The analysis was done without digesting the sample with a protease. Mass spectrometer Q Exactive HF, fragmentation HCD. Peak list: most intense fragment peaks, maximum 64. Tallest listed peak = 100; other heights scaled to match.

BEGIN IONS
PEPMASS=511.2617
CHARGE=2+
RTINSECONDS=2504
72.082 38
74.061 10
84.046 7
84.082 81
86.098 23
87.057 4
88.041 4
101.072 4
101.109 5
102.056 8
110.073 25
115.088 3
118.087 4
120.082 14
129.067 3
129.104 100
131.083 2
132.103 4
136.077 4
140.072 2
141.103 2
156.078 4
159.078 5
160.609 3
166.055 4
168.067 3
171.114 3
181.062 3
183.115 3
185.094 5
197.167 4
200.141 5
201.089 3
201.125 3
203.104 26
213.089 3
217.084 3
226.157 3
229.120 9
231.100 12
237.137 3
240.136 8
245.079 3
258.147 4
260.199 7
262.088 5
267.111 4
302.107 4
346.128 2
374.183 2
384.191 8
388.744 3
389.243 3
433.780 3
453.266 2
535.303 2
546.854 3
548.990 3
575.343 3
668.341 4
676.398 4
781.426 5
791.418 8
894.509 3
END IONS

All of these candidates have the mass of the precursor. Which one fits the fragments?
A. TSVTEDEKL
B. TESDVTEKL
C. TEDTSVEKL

C

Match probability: 0.99
Identified fragments:
- imm(V), 72.082
- a_1, 74.061
- imm(E-H2O), 84.046
- imm(K-NH3), 84.082
- imm(L/I), 86.098
- imm(D), 88.041
- imm(K), 101.109
- imm(E), 102.056
- y_1, 132.103
- a_2, 203.104
- b_2-H2O, 213.089
- b_2, 231.100
- y_2, 260.199
- b_3, 346.128
- y_3, 389.243
- y_5, 575.343
- y_6, 676.398
- y_7, 791.418
Probably mixed in: KLIGQVHEV, 2+, precursor 511.81. Ions: y_1 118.087, y_3 384.191, y_6 668.341, y_7 781.426, y_8 894.509